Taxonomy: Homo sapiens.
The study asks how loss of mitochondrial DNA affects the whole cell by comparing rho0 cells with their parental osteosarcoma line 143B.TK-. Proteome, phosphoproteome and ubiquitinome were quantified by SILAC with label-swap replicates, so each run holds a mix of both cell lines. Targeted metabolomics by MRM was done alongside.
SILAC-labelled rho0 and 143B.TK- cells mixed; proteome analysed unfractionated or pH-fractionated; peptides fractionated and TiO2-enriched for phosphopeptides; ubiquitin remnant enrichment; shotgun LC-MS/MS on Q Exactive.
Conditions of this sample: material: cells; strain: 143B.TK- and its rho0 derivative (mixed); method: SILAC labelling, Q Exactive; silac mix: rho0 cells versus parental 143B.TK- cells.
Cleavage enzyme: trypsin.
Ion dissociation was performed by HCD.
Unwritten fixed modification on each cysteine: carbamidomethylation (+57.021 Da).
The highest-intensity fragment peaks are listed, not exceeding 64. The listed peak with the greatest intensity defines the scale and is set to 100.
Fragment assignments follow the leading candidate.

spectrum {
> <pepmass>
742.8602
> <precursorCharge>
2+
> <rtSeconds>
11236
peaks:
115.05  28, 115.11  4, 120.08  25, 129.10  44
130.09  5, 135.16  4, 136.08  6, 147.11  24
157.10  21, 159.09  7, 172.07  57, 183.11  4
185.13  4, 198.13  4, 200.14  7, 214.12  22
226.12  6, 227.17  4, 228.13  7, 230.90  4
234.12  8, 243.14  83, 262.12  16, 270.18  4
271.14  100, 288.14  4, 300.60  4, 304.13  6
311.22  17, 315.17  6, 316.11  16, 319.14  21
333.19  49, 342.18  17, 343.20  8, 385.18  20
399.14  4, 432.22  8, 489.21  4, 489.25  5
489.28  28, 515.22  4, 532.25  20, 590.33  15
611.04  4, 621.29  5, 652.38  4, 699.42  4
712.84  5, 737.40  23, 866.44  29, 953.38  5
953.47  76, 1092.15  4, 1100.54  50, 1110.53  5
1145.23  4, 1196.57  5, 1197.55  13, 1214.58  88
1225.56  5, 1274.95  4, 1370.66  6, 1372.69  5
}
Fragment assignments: 147.11 y1 +K | 333.19 y2 +W | 489.28 y4 +GV | 590.33 y5 +T | 737.40 y6 +F | 866.44 y7 +E | 953.47 y8 +S | 1100.54 y9 +F | 1214.58 y10 +N | 1370.66 y12 +GV | 115.05 b1 +(carb)-A | 172.07 b2 +G | 271.14 b3 +V | 385.18 b4 +N | 532.25 b5 +F | 129.10 y1-H2O | 130.09 y1-NH3 | 1196.57 y10-H2O | 1197.55 y10-NH3 | 515.22 b5-NH3 | 243.14 a3 | 157.10 int GV | 214.12 int VN | 234.12 int NF-CO | 262.12 int NF | 120.08 imm F | 159.09 imm W
Putative IDs:
1. (carb)-AGVNFSEFTGVWK (0.99)
PTMs: carbamylation on the N-terminus; Bond coverage: 11 of 12; Organism: Homo sapiens